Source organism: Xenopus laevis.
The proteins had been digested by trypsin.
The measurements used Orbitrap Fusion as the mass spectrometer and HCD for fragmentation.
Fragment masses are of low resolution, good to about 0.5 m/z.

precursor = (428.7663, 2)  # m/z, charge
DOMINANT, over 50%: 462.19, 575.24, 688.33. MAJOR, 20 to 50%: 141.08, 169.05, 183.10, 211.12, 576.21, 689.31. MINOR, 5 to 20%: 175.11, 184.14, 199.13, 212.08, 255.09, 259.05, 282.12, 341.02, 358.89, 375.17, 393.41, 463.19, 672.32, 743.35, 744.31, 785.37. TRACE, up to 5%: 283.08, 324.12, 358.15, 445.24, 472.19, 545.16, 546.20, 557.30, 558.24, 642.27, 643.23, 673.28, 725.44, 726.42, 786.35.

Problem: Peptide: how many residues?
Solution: The peptide is 8 residues long.

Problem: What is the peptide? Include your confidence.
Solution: {"APIISVTR": "high"}

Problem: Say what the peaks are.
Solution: 575.24 (y(5)) | 688.33 (y(6)) | 462.19 (y(4)) | 576.21 (y(5) iso1) | 169.05 (b(2)) | 141.08 (a(2)) | 463.19 (y(4) iso1) | 175.11 (y(1)) | 393.41 (y(7)++) | 259.05 (y(2)-NH3) | 282.12 (b(3)) | 785.37 (y(7)) | 375.17 (y(3)) | 557.30 (y(5)-H2O) | 786.35 (y(7) iso1) | 445.24 (y(4)-NH3) | 358.15 (y(3)-NH3)